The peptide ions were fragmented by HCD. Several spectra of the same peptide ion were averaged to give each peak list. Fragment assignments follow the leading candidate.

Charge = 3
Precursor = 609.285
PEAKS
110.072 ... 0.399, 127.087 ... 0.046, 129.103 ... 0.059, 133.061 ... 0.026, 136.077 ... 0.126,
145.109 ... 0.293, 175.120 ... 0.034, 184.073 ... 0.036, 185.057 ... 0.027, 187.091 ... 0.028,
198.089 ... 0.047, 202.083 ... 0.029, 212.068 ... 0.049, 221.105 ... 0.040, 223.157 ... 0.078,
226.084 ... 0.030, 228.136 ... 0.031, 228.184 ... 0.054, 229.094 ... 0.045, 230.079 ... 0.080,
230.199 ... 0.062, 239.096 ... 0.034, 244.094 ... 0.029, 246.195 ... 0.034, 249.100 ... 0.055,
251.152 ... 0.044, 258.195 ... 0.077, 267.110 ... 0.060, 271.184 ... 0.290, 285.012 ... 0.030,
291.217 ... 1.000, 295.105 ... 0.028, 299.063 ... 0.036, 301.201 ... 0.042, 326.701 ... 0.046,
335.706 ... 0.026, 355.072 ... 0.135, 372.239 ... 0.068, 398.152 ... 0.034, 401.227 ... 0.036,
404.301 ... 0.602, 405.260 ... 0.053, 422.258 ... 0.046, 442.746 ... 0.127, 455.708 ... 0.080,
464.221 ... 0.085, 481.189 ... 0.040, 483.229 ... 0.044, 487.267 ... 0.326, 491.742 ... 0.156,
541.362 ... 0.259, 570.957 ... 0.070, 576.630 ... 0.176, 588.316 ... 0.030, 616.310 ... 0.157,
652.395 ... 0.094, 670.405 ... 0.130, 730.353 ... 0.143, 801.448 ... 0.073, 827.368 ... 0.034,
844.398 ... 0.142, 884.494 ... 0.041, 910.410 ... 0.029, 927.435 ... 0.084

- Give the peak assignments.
  291.217 is y1 | 404.301 is y2 | 541.362 is y3 | 271.184 is y3++ | 670.405 is y4 | 335.706 is y4++ | 801.448 is y5 | 401.227 is y5++ | 258.195 is b1 | 372.239 is b2 | 487.267 is b3 | 616.310 is b4 | 730.353 is b5 | 844.398 is b6 | 652.395 is y4-H2O | 326.701 is y4-H2O++ | 442.746 is y6-H3PO4++ | 827.368 is b6-NH3 | 927.435 is b7-H3PO4 | 230.199 is a1 | 588.316 is a4 | 576.630 is precursor-H3PO4+++ | 202.083 is internal ND-CO | 223.157 is internal HI-CO | 226.084 is internal EN-H2O | 229.094 is internal NN | 230.079 is internal ND | 244.094 is internal EN | 249.100 is internal EH-H2O | 251.152 is internal HI | 267.110 is internal EH | 398.152 is internal MEH | 110.072 is imm H | 145.109 is whole tag

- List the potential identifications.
  [+144.1021]-INDENNT[+79.9663]MEHIK[+144.1021], 99%

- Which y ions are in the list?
  y1, y2, y3, y4 and y5.

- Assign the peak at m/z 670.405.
  m/z 670.405 is due to y4, that is, the last 4 residues (EHIK), charge 1+.